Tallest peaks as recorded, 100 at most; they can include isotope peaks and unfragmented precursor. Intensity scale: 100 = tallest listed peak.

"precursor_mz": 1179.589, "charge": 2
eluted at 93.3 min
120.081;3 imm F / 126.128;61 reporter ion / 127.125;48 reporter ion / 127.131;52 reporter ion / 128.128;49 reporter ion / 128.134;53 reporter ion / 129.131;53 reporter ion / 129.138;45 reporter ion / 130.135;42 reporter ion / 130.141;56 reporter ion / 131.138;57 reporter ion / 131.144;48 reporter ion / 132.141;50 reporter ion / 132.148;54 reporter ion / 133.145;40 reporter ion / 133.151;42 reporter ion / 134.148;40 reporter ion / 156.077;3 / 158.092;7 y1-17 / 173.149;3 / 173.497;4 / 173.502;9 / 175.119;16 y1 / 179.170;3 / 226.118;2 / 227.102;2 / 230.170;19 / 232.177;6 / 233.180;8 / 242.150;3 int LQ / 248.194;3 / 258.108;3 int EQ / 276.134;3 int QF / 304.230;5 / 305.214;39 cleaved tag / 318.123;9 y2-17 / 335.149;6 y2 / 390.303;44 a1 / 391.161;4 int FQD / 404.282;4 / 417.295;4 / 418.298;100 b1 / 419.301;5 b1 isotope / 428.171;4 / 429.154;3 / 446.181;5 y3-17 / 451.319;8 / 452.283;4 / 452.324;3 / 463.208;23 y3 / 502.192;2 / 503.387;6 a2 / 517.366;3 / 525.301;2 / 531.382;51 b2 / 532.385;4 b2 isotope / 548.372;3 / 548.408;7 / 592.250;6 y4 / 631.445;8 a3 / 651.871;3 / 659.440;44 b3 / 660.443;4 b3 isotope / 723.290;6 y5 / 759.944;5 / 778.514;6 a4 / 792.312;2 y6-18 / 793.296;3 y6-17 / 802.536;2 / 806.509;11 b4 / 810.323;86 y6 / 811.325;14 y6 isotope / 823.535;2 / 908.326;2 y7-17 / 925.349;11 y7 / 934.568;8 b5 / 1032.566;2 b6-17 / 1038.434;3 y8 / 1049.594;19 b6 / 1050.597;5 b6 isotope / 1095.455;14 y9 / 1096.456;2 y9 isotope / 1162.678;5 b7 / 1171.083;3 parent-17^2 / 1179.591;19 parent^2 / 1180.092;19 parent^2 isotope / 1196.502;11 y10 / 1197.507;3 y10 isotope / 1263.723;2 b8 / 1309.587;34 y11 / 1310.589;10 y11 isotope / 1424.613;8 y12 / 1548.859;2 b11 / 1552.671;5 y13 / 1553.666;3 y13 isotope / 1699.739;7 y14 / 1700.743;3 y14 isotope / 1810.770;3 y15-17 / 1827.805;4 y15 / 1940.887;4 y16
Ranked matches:
- (tmtpro)-LLQFQDLTGIDSMEQC(cam)R | 99%
Chemical formula: C94[13C]7H165N25[15N]2O33S2 | Theoretical neutral mass: 2357.1680 Da | Bonds covered: 16 of 16 | Precursor neutral mass: 2357.163 Da | Stretches of unproven order: none

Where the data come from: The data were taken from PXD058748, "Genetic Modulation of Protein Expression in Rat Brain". Species sampled: Rattus norvegicus. Experimental condition: material: whole brain. The proteins underwent trypsin digestion. Fragmentation was carried out by HCD, with Orbitrap Fusion as the instrument.